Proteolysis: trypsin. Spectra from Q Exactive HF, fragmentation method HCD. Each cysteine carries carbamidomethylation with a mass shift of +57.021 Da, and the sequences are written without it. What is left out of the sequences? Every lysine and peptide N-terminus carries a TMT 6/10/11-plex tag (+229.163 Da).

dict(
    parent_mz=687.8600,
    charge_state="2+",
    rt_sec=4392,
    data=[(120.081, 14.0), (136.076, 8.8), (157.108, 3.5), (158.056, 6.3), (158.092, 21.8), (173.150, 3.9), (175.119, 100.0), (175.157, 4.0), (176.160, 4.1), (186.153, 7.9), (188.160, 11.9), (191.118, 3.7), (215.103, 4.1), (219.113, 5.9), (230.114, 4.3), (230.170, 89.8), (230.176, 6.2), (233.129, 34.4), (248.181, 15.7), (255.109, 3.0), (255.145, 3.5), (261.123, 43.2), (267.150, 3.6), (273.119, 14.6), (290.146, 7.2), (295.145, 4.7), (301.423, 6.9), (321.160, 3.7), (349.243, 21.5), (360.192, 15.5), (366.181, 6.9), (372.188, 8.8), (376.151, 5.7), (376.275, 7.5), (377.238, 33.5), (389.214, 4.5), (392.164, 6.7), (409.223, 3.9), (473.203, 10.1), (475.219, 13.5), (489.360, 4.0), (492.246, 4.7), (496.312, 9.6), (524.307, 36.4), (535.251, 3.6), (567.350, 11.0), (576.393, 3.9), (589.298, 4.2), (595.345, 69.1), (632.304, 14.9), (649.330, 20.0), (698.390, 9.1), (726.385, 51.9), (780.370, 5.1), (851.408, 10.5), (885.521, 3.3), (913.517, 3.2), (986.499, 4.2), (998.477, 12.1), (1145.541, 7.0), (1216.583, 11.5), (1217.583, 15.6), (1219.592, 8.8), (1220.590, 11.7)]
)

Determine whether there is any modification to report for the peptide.
None.

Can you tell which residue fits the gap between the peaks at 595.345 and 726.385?
The distance between the peaks is 131.040, which fits the residue mass of methionine (M), 131.040.

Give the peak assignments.
m/z 175.119: y1
m/z 230.170: whole tag
m/z 595.345: b3
m/z 726.385: b4
m/z 261.123: internal PY
m/z 524.307: b2
m/z 233.129: internal PY-CO
m/z 377.238: b1
m/z 158.092: y1-NH3
m/z 349.243: a1
m/z 649.330: y5
m/z 360.192: internal PYV
m/z 632.304: y5-NH3
m/z 273.119: y2-NH3
m/z 120.081: immonium F
m/z 475.219: internal PYVD
m/z 998.477: y8
m/z 567.350: a3
m/z 851.408: y7
m/z 496.312: a2
m/z 698.390: a4
m/z 136.076: immonium Y
m/z 372.188: y3-NH3
m/z 290.146: y2
m/z 392.164: internal MPY
m/z 219.113: internal FA
m/z 780.370: y6
m/z 389.214: y3
m/z 986.499: b6
m/z 215.103: internal VD
m/z 191.118: internal FA-CO
m/z 535.251: y4-NH3
m/z 157.108: y1-H2O

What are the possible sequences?
FFAMPYVDR (firm, 99%)

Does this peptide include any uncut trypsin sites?
No.